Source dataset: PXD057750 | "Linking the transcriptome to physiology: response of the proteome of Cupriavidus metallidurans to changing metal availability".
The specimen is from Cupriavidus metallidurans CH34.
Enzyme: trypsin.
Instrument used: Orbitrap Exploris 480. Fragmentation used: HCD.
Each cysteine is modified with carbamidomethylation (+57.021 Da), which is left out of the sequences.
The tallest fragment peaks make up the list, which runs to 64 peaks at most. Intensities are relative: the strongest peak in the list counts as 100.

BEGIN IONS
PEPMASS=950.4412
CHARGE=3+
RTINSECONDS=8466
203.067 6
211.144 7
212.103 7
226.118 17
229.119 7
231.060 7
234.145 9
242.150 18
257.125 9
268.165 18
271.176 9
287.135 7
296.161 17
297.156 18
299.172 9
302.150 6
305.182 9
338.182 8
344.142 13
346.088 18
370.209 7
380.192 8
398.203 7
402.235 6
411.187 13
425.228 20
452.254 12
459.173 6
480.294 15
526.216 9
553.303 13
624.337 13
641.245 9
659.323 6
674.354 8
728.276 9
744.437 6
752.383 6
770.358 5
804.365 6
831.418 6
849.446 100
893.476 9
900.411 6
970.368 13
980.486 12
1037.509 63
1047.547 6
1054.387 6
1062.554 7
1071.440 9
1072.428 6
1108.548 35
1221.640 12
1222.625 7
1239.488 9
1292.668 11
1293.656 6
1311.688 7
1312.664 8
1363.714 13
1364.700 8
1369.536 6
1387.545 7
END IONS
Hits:
1. (pyro)-QAIDDDSNQTGQMVAALAGMPQATFASK (very strong)
Modified residues: cyclisation to pyroglutamate on the N-terminus; Molecular formula: C119H189N33O44S2; Theoretical neutral mass: 2848.3008 Da; Precursor mass error: +0.4 ppm; Matched intensity: 72%; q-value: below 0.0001; Protein match: Electron transfer flavoprotein subunit beta (etfB, Q1LQF3); Protein positions: 136-163; Order not fixed by the main ion series: Q1-I3, N8-Q9, G11-M13, P21-Q22, S27-K28
Ion assignments: internal DS (203.067), internal PQ (226.118), internal ID (229.119), internal DD (231.060), y2 (234.145), internal VAA (242.150), a3 (268.165), internal QTG (287.135), b3 (296.161), internal PQA (297.156), y3 (305.182), internal DDD (346.088), internal PQAT (398.203), b4 (411.187), y8^2+ (425.228), y4 (452.254), internal IDDD (459.173), b5 (526.216), y5 (553.303), y6 (624.337), b6 (641.245), b7 (728.276), y8 (849.446), b9 (970.368), y9 (980.486), y10 (1037.509), b10-17 (1054.387), b10 (1071.440), y11 (1108.548), y12 (1221.640), b12-17 (1239.488), y13 (1292.668), y14 (1363.714), b13-18 (1369.536), b13 (1387.545)